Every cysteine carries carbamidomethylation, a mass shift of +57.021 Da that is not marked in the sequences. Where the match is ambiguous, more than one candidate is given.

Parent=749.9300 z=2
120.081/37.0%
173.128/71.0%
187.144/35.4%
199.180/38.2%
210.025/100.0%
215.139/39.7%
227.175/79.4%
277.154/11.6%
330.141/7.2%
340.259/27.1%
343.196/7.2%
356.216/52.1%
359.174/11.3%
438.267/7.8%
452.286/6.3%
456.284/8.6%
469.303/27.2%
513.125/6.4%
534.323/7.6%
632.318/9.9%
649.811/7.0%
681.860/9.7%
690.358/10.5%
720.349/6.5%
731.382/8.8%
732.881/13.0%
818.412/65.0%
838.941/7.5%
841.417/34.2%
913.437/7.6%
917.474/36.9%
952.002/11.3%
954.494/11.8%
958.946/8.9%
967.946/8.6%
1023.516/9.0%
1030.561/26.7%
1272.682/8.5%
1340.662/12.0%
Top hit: ILEILVSVNNTQR - high, 99%
Modified residues: none; Molecular formula: C65H115N19O21; Monoisotopic mass: 1497.8515 Da; Error: -4.0 ppm; Explained intensity: 40%; Bond coverage: 7 of 12; Protein's organism: Caenorhabditis elegans; Observed mass: 1497.845 Da; Residues whose order the peaks leave open: N9-R13
Peaks accounted for:
120.081/37.0% = ?
173.128/71.0% = ?
187.144/35.4% = ?
199.180/38.2% = a2+
210.025/100.0% = ?
215.139/39.7% = ?
227.175/79.4% = b2+
277.154/11.6% = ?
330.141/7.2% = int(NNT)
340.259/27.1% = ?
343.196/7.2% = ?
356.216/52.1% = b3+
359.174/11.3% = ?
438.267/7.8% = ?
452.286/6.3% = ?
456.284/8.6% = ?
469.303/27.2% = b4+
513.125/6.4% = ?
534.323/7.6% = ?
632.318/9.9% = y5+
649.811/7.0% = ?
681.860/9.7% = ?
690.358/10.5% = ?
720.349/6.5% = ?
731.382/8.8% = y6+
732.881/13.0% = ?
818.412/65.0% = y7+
838.941/7.5% = ?
841.417/34.2% = ?
913.437/7.6% = ?
917.474/36.9% = y8+
952.002/11.3% = ?
954.494/11.8% = ?
958.946/8.9% = ?
967.946/8.6% = ?
1023.516/9.0% = ?
1030.561/26.7% = y9+
1272.682/8.5% = y11+
1340.662/12.0% = ?

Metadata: Organism: Caenorhabditis elegans. Conditions of this sample: material: whole worms; extract: tryptic digest of worm lysate. The proteins underwent trypsin digestion. Acquired on Q Exactive.